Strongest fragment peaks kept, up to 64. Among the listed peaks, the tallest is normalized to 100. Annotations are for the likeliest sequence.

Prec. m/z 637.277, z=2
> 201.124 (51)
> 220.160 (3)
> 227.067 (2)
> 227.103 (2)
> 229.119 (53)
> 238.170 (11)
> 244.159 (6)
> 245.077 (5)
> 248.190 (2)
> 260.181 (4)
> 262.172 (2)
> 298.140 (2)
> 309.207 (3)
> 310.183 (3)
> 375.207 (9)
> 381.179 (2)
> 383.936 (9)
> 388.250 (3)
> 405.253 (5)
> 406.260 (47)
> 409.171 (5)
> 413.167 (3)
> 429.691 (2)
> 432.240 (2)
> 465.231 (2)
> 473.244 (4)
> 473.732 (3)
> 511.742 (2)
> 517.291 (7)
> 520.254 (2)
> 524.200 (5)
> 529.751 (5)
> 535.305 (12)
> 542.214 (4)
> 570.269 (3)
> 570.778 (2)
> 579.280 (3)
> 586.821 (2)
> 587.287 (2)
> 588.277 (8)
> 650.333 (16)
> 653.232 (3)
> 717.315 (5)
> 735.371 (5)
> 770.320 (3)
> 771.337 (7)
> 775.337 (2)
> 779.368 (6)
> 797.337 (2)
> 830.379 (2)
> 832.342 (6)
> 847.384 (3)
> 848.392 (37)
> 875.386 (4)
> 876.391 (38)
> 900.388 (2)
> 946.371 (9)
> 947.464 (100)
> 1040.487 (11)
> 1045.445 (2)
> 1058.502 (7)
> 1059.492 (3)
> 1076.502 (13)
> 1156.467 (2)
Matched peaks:
y2 +SK(+4): 238.170
y3 +A: 309.207
y4 +P: 406.260
y5 +E: 535.305
y6 +D: 650.333
y7 +E: 779.368
y8 +S(ph): 946.371
y9 +V: 1045.445
b2 +VE: 229.119
y2-H2O: 220.160
y4-H2O: 388.250
y5-H2O: 517.291
y7-H2O 2+: 381.179
y8-H3PO4: 848.392
y9-H3PO4: 947.464
y10-H3PO4: 1076.502
y10-H2O: 1156.467
b7-H3PO4: 770.320
a2: 201.124
ED-H2O internal: 227.067
EP internal: 227.103
ED internal: 245.077
EPA internal: 298.140
DEPA internal: 413.167
Plausible peptides: {"VEVS(ph)EDEPASK(+4)": "secure, 99%"}
Mods: phosphorylation on S4 and a SILAC label on K11
Elemental formula: C49H77[2H]4N12O25P
Share of listed intensity explained: 67%
Bonds covered: 8 of 10
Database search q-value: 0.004
Organism: Homo sapiens
Observed mass: 1272.539 Da
Stretches of unproven order: V1-E2, S10-K11

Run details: organism=Homo sapiens. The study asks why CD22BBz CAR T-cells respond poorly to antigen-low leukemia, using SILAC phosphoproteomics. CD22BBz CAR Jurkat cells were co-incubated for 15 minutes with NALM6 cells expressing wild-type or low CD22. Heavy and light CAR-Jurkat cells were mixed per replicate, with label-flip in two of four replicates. Digestion of the proteins employed trypsin. Mass spectrometer: Q Exactive HF-X. Fragment m/z values are singly charged equivalents where a charge could be assigned, and as recorded otherwise.